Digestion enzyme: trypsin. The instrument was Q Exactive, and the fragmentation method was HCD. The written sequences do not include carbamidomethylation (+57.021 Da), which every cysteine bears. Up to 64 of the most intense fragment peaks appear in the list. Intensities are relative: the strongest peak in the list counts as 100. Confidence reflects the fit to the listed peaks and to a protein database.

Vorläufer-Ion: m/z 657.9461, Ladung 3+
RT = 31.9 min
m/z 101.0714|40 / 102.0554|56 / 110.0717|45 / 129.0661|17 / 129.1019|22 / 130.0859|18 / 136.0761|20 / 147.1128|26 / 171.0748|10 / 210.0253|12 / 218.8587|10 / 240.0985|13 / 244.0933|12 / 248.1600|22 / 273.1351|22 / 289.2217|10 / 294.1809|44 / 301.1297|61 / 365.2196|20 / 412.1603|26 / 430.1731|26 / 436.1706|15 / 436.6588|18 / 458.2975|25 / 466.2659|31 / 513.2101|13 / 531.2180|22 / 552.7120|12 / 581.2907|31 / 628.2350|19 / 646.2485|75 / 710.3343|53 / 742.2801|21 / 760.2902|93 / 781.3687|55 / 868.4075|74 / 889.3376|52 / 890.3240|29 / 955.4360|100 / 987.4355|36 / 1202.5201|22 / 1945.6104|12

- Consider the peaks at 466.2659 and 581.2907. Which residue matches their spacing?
  Delta = 115.0248; match: aspartate (D) (residue mass 115.0269).

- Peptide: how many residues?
  Number of residues: 17.

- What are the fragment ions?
  147.1128 -> y1 | 294.1809 -> y2 | 365.2196 -> y3 | 466.2659 -> y4 | 581.2907 -> y5 | 710.3343 -> y6 | 781.3687 -> y7 | 868.4075 -> y8 | 955.4360 -> y9 | 301.1297 -> b2 | 430.1731 -> b3 | 531.2180 -> b4 | 646.2485 -> b5 | 760.2902 -> b6 | 889.3376 -> b7 | 552.7120 -> b9++ | 129.1019 -> y1-H2O | 130.0859 -> y1-NH3 | 412.1603 -> b3-H2O | 513.2101 -> b4-H2O | 628.2350 -> b5-H2O | 742.2801 -> b6-H2O | 436.1706 -> b7-H2O++ | 436.6588 -> b7-NH3++ | 273.1351 -> a2 | 244.0933 -> internal NE | 101.0714 -> immonium Q | 102.0554 -> immonium E | 110.0717 -> immonium H | 136.0761 -> immonium Y

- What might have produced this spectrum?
  #1 HYETDNEQSSAEDTAFK (confidence 99%)